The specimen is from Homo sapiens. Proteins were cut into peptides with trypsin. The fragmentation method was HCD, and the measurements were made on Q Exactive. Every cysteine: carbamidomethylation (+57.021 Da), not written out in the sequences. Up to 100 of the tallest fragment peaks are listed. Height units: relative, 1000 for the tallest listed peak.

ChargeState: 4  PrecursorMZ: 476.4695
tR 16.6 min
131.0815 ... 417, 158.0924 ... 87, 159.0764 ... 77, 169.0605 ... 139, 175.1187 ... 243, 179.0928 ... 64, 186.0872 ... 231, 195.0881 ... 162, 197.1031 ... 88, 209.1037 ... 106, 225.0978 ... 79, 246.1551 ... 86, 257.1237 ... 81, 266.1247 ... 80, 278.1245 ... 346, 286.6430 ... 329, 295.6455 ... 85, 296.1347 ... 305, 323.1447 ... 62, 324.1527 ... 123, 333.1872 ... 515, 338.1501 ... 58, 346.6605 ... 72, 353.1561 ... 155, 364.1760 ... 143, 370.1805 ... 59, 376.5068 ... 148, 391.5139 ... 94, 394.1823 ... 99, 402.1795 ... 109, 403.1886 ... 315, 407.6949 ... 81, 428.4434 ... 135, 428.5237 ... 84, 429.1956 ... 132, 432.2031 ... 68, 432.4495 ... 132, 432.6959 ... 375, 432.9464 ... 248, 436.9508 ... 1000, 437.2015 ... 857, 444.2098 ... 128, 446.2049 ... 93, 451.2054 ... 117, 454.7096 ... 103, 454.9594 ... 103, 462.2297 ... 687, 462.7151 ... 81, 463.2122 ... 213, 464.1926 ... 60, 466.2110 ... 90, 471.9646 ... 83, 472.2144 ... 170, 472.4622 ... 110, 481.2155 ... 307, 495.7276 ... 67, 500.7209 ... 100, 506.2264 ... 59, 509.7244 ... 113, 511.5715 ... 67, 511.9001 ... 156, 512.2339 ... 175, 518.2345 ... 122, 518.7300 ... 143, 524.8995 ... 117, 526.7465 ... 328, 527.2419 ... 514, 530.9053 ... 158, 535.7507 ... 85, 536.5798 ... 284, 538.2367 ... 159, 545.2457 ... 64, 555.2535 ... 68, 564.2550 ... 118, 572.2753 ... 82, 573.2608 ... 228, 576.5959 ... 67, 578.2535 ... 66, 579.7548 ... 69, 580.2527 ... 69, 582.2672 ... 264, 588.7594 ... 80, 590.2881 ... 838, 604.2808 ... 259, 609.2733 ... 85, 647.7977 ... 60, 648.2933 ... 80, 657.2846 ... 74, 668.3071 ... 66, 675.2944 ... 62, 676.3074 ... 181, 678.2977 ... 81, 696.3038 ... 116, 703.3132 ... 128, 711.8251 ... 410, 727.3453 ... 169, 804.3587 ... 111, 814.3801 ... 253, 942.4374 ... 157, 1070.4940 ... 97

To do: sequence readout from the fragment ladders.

For precursor m/z 476.4695 and charge 4+: neutral mass 1901.849 Da.

y ladder, starting at 19.018 for water plus a proton, read from the C-terminus:
y1 175.1187: +156.1009 = R
y2 246.1551: +71.0364 = A
y3 333.1872: +87.0321 = S
y4 462.2297: +129.0425 = E
y5 590.2881: +128.0584 = Q
y6 727.3453: +137.0572 = H
y7 814.3801: +87.0348 = S
y8 942.4374: +128.0573 = Q
y9 1070.4940: +128.0566 = Q
MH+ exceeds the last y ion by 832.36, corresponding to unidentified residues

Starting from a proton (1.007), the b series reads from the N-terminus:
b2 159.0764: +158.0691 = possibly A + S, or G + T
b3 296.1347: +137.0583 = H
b4 353.1561: +57.0214 = G
b5 481.2155: +128.0594 = Q
b 609.2733: +128.0578 = possibly Q, or A + G
b 696.3038: +87.0305 = S

The complement of y 1070.4940 lies 137.07 from b 696.3038: H

Result: <158.0691>HGQ<128.0578>SHQQSHQESAR, incomplete where a mass is shown.

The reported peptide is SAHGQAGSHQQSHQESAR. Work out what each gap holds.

158.0691 Da is SA, whose residues add up to 158.069.
128.0578 Da is AG, whose residues add up to 128.059.
Calculated mass 1901.848 Da; observed 1901.849 Da.

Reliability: 0.99
Assigned peaks: 131.0815 a2 | 158.0924 y1-17 | 159.0764 b2 | 175.1187 y1 | 186.0872 internal-GQ | 195.0881 internal-HG | 197.1031 internal-SH-28 | 209.1037 internal-AH | 225.0978 internal-SH | 246.1551 y2 | 257.1237 internal-QQ | 266.1247 internal-HQ | 278.1245 b3-18 | 286.6430 y5-18^2 | 295.6455 y5^2 | 296.1347 b3 | 323.1447 internal-HGQ | 333.1872 y3 | 353.1561 b4 | 364.1760 y6^2 | 394.1823 internal-HQQ | 403.1886 y10^3 | 407.6949 y7^2 | 432.2031 y11^3 | 436.9508 y16^4 | 437.2015 y16^4 iso1 | 451.2054 y12^3 | 454.7096 y17^4 | 454.9594 y17^4 iso1 | 462.2297 y4 | 462.7151 y8-18^2 | 464.1926 b5-17 | 471.9646 precursor-18^4 | 472.2144 precursor-17^4 | 472.4622 precursor-17^4 iso1 | 481.2155 b5 | 526.7465 y9-18^2 | 527.2419 y9-17^2 | 535.7507 y9^2 | 536.5798 y15^3 | 545.2457 b11^2 | 572.2753 y5-18 | 573.2608 y5-17 | 579.7548 b12-18^2 | 580.2527 b12-18^2 iso1 | 582.2672 y16^3 | 588.7594 b12^2 | 590.2881 y5 | 604.2808 y10^2 | 609.2733 b7 | 647.7977 y11^2 | 648.2933 y11^2 iso1 | 657.2846 b13^2 | 668.3071 a8 | 676.3074 y12^2 | 678.2977 b8-18 | 696.3038 b8 | 703.3132 y13-17^2 | 711.8251 y13^2 | 727.3453 y6 | 804.3587 y15^2 | 814.3801 y7 | 942.4374 y8 | 1070.4940 y9